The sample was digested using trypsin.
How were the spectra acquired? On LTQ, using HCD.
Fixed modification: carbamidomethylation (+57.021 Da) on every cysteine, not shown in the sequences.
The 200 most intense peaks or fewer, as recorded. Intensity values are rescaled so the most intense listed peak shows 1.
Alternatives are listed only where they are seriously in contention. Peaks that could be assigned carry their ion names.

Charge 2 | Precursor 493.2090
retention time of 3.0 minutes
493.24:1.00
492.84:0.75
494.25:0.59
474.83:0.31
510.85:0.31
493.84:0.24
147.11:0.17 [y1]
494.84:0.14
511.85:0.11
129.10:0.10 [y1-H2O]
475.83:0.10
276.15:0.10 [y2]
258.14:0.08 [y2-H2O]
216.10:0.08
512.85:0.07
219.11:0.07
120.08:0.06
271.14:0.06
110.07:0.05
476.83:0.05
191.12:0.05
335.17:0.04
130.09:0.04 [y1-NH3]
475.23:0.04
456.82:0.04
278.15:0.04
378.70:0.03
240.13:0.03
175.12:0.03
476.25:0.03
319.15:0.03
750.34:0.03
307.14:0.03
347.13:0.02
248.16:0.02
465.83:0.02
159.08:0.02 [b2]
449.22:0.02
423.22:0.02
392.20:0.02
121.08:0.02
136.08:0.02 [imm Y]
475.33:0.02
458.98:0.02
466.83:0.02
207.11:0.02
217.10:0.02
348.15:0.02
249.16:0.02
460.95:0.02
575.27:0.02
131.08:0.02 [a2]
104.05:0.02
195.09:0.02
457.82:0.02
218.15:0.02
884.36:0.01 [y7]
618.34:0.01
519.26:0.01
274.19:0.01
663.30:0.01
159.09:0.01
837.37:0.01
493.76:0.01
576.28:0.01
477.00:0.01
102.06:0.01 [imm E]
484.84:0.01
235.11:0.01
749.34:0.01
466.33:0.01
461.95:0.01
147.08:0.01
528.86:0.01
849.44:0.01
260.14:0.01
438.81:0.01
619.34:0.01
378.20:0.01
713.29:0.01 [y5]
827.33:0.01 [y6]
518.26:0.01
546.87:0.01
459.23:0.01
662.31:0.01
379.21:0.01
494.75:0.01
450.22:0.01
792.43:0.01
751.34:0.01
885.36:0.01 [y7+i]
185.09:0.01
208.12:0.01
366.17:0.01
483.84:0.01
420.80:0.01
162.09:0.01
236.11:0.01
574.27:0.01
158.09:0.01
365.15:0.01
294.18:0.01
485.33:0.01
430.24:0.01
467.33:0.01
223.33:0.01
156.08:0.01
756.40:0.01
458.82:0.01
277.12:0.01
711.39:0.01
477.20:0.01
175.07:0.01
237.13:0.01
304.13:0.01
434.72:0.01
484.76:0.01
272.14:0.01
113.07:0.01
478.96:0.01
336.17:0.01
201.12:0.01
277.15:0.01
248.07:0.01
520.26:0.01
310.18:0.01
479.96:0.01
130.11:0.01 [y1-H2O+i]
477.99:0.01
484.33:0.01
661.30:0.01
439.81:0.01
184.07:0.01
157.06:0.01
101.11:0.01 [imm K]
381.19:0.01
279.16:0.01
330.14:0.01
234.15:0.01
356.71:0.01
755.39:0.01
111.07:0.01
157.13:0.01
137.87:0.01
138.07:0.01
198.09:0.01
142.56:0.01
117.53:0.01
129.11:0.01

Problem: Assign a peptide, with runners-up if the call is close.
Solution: {"TGNNCYEK": 0.90}

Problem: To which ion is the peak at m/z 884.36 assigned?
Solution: The ion observed at m/z 884.36 is y7. It represents the last 7 residues (GNNCYEK), charge 1+.

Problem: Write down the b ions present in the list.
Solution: b2.

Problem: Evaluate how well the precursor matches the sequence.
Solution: By calculation the m/z is 493.2058, which means an error of +6.4 ppm.

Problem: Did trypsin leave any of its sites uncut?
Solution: It has none.